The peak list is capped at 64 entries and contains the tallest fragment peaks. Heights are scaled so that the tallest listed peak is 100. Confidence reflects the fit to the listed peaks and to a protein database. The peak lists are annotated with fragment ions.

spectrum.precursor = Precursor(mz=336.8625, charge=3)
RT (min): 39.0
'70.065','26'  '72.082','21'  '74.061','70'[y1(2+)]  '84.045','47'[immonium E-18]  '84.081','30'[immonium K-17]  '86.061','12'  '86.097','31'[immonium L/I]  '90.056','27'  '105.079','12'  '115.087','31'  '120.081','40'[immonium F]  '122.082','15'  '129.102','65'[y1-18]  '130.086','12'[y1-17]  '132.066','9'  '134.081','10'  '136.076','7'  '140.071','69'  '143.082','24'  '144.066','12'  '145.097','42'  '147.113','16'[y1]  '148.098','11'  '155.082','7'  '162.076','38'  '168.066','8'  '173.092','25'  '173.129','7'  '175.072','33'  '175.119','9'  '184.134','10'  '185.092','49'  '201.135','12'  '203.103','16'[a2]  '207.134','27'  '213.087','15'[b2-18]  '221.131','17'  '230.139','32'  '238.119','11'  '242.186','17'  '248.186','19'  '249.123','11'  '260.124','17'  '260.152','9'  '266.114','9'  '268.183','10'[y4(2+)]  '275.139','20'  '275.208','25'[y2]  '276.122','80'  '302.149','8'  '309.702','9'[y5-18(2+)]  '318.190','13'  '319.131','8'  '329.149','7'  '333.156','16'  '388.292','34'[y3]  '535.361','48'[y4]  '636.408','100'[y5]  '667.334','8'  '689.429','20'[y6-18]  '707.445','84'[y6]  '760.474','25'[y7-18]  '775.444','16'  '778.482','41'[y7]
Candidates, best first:
#1 ETAATFLKK - 0.99
PTMs: none; Theoretical neutral mass: 1007.5651 Da; Mass error: +0.5 ppm; Bonds covered: 7 of 8; Source protein: Nuclear protein localization protein 4 homolog (NPLOC4, Q8TAT6); Location: 24-32; Organism: Homo sapiens; Precursor neutral mass: 1007.566 Da

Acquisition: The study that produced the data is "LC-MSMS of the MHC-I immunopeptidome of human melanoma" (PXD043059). The sample originates from Homo sapiens. Recorded for this sample: extract: MHC class I immunoprecipitated peptides. The peptides went into the measurement without being digested by a protease. Instrument | orbitrap.